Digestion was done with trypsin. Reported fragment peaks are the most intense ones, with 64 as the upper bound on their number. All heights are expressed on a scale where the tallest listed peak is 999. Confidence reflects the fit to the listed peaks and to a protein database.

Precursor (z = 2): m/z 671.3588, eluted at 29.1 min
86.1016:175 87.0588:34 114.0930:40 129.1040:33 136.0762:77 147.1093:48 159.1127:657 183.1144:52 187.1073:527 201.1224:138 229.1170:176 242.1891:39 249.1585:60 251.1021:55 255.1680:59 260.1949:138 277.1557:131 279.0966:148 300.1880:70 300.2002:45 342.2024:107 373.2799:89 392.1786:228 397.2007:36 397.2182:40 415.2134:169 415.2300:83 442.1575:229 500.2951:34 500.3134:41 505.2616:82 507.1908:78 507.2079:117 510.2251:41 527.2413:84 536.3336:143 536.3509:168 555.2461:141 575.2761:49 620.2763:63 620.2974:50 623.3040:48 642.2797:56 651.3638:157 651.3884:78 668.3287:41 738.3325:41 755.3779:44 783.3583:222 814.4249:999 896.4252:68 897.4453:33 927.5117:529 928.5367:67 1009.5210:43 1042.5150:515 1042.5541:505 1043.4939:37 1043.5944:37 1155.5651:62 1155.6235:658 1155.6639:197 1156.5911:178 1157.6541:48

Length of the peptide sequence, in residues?
Peptide length = 11 residues.

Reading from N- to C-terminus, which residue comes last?
Lysine, written K.

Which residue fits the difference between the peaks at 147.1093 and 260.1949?
The gap comes to 113.0856. The residue that fits is leucine or isoleucine (L/I), residue mass 113.0841.

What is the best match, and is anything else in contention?
SVLDIYDYLLK
Reliability: secure, 99%
Next best: none in contention

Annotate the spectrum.
immonium Y	136.0762
y1	147.1093
a2	159.1127
b2	187.1073
internal LD-CO	201.1224
internal LD	229.1170
internal YD-CO	251.1021
y2	260.1949
internal YD	279.0966
b3	300.1880
internal LDI	342.2024
y3	373.2799
internal DIY	392.1786
b4-H2O	397.2007
b4	415.2134
internal YDY	442.1575
internal LDIY	505.2616
internal DIYD	507.2079
y4	536.3509
y5	651.3638
y6	814.4249
y7	927.5117
y8	1042.5541
y9	1155.6235

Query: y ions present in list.
y1, y2, y3, y4, y5, y6, y7, y8 and y9.

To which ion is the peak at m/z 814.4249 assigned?
At m/z 814.4249: y6, corresponding to the last 6 residues (YDYLLK), charge 1+.

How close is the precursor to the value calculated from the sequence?
The theoretical m/z is 671.3687, which gives an error of -14.7 ppm.

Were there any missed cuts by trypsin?
No.